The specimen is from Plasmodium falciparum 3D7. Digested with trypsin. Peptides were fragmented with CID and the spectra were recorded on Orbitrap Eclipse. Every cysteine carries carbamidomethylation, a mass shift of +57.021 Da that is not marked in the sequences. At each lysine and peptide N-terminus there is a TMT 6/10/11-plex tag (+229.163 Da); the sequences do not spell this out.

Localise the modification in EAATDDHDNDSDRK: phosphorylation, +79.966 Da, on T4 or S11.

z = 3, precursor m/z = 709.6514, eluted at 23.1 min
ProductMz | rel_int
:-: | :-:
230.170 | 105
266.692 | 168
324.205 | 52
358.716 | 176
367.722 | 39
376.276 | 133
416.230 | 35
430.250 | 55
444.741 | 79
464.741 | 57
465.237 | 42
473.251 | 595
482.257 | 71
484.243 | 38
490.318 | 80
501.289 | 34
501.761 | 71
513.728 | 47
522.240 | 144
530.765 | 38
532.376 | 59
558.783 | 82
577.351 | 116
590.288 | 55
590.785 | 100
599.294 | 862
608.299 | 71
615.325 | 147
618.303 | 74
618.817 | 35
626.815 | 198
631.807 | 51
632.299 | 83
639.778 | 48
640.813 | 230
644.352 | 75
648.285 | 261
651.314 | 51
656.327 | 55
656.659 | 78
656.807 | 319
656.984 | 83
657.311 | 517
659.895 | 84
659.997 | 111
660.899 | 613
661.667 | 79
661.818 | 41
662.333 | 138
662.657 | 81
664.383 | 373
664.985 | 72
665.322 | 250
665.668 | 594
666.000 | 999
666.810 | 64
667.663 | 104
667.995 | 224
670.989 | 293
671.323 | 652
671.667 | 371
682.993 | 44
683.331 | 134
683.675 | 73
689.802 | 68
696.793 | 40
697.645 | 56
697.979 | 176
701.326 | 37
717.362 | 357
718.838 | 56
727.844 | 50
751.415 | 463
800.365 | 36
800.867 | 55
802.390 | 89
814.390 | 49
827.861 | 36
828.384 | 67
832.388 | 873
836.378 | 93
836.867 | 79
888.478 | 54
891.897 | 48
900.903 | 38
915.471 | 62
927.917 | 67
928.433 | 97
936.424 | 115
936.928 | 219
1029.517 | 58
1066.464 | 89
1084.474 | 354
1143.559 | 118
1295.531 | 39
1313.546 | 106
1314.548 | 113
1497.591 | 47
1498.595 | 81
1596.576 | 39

The modification resides on S11; written in full, EAATDDHDNDS[Phospho]DRK. S11 fits b5 at 717.362, b6 at 832.388 and b8 at 1084.474; the alternative, T4, fails to.

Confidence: near certain, 99%
Labelled peaks: 376.276 is y1; 532.376 is y2; 266.692 is y2++; 324.205 is y3++; 522.240 is y6++; 648.285 is y8++; 430.250 is b2; 501.289 is b3; 717.362 is b5; 832.388 is b6; 1084.474 is b8; 1313.546 is b10; 358.716 is y4-H3PO4++; 416.230 is y5-H3PO4++; 473.251 is y6-H3PO4++; 513.728 is y6-NH3++; 530.765 is y7-H3PO4++; 599.294 is y8-H3PO4++; 656.807 is y9-H3PO4++; 696.793 is y9-H2O++; 800.365 is y12-H3PO4++; 1066.464 is b8-H2O; 1295.531 is b10-H2O; 1497.591 is b12-H3PO4; 230.170 is cleaved tag; 800.867 is y12-H3PO4++ 13C; 1314.548 is b10 13C; 1498.595 is b12-H3PO4 13C